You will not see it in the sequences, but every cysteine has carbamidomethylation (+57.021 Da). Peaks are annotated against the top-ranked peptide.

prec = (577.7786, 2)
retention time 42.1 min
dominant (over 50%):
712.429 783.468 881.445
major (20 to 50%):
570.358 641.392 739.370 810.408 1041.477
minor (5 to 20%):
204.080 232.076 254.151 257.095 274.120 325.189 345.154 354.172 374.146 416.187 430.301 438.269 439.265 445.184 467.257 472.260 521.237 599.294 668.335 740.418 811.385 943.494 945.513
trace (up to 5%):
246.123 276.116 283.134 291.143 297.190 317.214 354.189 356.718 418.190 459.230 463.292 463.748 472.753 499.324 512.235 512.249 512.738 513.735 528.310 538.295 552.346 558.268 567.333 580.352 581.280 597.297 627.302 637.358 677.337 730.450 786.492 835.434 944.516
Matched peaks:
mz,ion
317.21,y3
430.30,y4
597.30,y5
668.34,y6
739.37,y7
810.41,y8
881.45,y9
1041.48,y10
521.24,y10(2+)
274.12,b2
345.15,b3
558.27,b6
499.32,y5-H3PO4
570.36,y6-H3PO4
641.39,y7-H3PO4
712.43,y8-H3PO4
356.72,y8-H3PO4(2+)
783.47,y9-H3PO4
943.49,y10-H3PO4
512.24,y10-H2O(2+)
246.12,a2
204.08,internal CA-CO
232.08,internal CA
374.15,internal CAAA
512.74,y10-H2O(2+) iso1
Peptide matches:
1. LCAAAAS[+79.9663]ILGK	near certain, 99%
Calculated mass: 1153.5566 Da | Precursor error: -12.1 ppm | Share of listed intensity explained: 71% | Bonds covered: 8 of 10 | Precursor neutral mass: 1153.543 Da

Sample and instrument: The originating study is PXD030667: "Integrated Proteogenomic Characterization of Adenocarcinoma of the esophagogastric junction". Species of origin: Homo sapiens. Enzyme used for proteolysis: trypsin. Measurements were performed with autoflex as the instrument.